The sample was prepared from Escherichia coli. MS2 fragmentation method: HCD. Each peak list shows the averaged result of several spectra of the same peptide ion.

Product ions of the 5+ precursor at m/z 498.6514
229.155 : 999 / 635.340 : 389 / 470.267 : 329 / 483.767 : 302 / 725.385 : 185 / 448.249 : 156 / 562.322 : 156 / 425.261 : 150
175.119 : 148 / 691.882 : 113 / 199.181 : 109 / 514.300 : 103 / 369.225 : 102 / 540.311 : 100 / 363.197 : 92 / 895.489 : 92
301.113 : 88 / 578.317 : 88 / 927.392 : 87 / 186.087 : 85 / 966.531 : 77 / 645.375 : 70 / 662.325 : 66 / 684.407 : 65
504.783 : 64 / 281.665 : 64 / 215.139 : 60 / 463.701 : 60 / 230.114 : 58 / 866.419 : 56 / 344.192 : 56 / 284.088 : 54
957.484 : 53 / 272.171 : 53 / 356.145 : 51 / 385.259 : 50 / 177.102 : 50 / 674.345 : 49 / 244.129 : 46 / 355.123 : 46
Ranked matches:
1) GQDAPGEARNDGEILAGIYHHLR (90%)
Chemical formula: C106H165N35O35 | Calculated monoisotopic mass: 2488.2207 Da | Bond coverage: 10 of 22 | Source protein: Formate dehydrogenase, nitrate-inducible, major subunit (fdnG, P24183) | Location: 639-661 | Stretches of unproven order: G1-Q2, A4-P5, G6-I14, G17-I18, H21-L22
Peaks accounted for:
229.155 : 999 none / 635.340 : 389 none / 470.267 : 329 none / 483.767 : 302 y8²⁺ / 725.385 : 185 y5 / 448.249 : 156 y7²⁺ / 562.322 : 156 y4 / 425.261 : 150 y3
175.119 : 148 y1 / 691.882 : 113 none / 199.181 : 109 none / 514.300 : 103 none / 369.225 : 102 none / 540.311 : 100 y9²⁺ / 363.197 : 92 y5²⁺ / 895.489 : 92 y7
301.113 : 88 b3 / 578.317 : 88 none / 927.392 : 87 none / 186.087 : 85 b2 / 966.531 : 77 y8 / 645.375 : 70 none / 662.325 : 66 none / 684.407 : 65 none
504.783 : 64 none / 281.665 : 64 y4²⁺ / 215.139 : 60 none / 463.701 : 60 none / 230.114 : 58 none / 866.419 : 56 none / 344.192 : 56 none / 284.088 : 54 b3-NH3
957.484 : 53 none / 272.171 : 53 none / 356.145 : 51 none / 385.259 : 50 none / 177.102 : 50 none / 674.345 : 49 y18³⁺ / 244.129 : 46 none / 355.123 : 46 b4-NH3